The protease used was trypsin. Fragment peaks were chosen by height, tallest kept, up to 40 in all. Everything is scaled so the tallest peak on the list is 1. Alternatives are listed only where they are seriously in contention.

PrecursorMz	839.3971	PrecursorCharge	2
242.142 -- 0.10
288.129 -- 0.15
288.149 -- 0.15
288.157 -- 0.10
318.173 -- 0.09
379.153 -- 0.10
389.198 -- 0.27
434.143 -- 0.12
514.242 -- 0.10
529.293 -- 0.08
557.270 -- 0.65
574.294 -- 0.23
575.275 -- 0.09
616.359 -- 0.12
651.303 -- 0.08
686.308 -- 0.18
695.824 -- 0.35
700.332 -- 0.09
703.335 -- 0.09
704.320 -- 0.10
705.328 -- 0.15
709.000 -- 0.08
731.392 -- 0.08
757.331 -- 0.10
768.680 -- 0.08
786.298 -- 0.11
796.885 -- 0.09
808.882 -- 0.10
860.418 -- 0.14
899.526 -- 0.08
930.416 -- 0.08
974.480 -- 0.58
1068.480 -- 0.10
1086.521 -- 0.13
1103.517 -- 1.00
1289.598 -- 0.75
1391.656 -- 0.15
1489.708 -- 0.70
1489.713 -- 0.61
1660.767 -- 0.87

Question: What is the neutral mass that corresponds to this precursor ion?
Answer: The m/z less the proton mass (1.00728), all multiplied by 2, is 1676.780 Da.

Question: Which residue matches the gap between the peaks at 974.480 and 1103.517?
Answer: The step is 129.037; glutamate (E) has residue mass 129.043 and matches it.

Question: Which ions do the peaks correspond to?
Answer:
m/z 616.359: y(5)
m/z 731.392: y(6)
m/z 974.480: y(8)
m/z 1103.517: y(9)
m/z 1289.598: y(10)
m/z 695.824: y(11)(2+)
m/z 1489.713: y(12)
m/z 288.157: b(3)
m/z 389.198: b(4)
m/z 575.275: b(5)
m/z 704.320: b(6)
m/z 557.270: b(5)-H2O
m/z 686.308: b(6)-H2O

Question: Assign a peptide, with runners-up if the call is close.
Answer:
  STVTWENEDNEILK	99%

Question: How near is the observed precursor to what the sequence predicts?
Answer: The expected m/z is 839.4019, making the error -5.8 ppm.

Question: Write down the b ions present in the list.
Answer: b3, b4, b5 and b6.

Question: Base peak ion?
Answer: The peak at m/z 1103.517 is the ion y(9), which here means the last 9 residues (ENEDNEILK), charge 1+.